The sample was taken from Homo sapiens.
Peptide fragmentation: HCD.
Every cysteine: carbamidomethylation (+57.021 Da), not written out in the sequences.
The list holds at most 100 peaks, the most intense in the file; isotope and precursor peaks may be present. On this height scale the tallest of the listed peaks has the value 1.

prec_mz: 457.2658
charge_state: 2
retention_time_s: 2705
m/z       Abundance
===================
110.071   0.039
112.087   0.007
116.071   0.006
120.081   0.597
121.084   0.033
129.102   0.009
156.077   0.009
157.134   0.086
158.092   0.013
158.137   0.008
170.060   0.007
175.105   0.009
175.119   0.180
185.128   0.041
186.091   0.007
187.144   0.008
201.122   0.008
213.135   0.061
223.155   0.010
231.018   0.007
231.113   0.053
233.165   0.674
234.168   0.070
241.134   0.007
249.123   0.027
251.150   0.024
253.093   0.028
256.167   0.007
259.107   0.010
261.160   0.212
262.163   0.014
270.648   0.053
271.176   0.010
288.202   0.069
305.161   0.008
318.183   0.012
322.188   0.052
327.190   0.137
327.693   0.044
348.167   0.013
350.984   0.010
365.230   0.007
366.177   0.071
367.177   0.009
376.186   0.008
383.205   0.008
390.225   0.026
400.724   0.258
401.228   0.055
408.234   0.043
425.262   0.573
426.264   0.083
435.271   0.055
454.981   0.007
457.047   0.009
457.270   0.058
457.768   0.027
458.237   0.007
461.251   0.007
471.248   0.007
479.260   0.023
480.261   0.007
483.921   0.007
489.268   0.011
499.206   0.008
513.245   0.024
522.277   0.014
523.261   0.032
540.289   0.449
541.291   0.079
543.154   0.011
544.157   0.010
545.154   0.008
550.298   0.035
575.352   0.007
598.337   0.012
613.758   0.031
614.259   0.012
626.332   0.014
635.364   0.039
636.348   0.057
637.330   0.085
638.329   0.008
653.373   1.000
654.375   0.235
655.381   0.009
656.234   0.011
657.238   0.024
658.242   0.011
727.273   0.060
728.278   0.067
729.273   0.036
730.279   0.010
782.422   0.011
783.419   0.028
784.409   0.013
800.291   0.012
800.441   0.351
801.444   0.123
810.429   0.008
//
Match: LFLDHIR [0.80]; else IFLDHLR [0.20]
Precursor neutral mass: 912.517 Da
Assigned peaks under the best match: y5 (653.373); a2 (233.165); imm F (120.081); y3 (425.262); y4 (540.289); y6 (800.441); y6²⁺ (400.724); y5 iso1 (654.375); b2 (261.160); y1 (175.119); y5²⁺ (327.190); y6 iso1 (801.444); y3 iso1 (426.264); y4 iso1 (541.291); LDH internal (366.177); a2 iso1 (234.168); y2 (288.202); p²⁺ (457.270); y5-NH3 (636.348); y6²⁺ iso1 (401.228); y4²⁺ (270.648); y5²⁺ iso1 (327.693); y3-NH3 (408.234); y5-H2O (635.364); imm H (110.071); imm F iso1 (121.084); y4-NH3 (523.261); DH internal (253.093); y6-NH3 (783.419); p²⁺ iso1 (457.768); FLDH internal (513.245); HI internal (251.150); LDHI internal (479.260); b5 (626.332); b2 iso1 (262.163); y4-H2O (522.277); y1-NH3 (158.092); y5-H2O²⁺ (318.183); a5 (598.337); b4 (489.268); HI-CO internal (223.155); y2-NH3 (271.176); LDH internal iso1 (367.177); y5 iso2 (655.381); FLD internal (376.186); imm R-NH3 (112.087); LDHI internal iso1 (480.261)